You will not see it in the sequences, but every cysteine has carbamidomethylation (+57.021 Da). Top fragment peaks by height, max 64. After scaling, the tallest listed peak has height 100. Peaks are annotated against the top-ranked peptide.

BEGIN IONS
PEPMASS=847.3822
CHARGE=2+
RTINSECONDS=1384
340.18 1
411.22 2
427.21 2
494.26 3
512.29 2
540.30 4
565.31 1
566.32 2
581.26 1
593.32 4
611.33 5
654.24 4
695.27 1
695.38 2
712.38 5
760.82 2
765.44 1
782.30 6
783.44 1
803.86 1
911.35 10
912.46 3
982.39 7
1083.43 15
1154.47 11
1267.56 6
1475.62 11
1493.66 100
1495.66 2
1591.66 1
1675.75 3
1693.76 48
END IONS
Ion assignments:
m/z 1493.66: y14
m/z 1693.76: precursor
m/z 1083.43: y10
m/z 1154.47: y11
m/z 1475.62: y14-H2O
m/z 911.35: y8
m/z 982.39: y9
m/z 782.30: y7
m/z 1267.56: y12
m/z 611.33: b6
m/z 712.38: b7
m/z 540.30: b5
m/z 593.32: b6-H2O
m/z 912.46: b9
m/z 411.22: int(PELA)
m/z 427.21: b4
m/z 695.27: y6
m/z 783.44: b8
m/z 803.86: y15(2+)
Top candidate: SLPELATAESDCSSAR (99%)
Modified residues: only the fixed ones; Molecular formula: C67H112N20O29S; Share of listed intensity explained: 90%; Bond coverage: 9 of 15; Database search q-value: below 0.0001; Protein match: Peptidyl-prolyl cis-trans isomerase (PDIGIT_LOCUS10497, A0A9W4XQX0); Location: 121-136; Taxon: Periconia digitata; Neutral mass: 1692.750 Da; Order taken from the database: P3-E4, D11-R16

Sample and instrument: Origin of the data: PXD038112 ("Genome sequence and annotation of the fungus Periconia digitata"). The sample is from Periconia digitata. Conditions of this sample: strain: Y3 (CNCM I-4278); material: mycelium. Digestion was done with trypsin. Spectra were acquired on timsTOF Pro.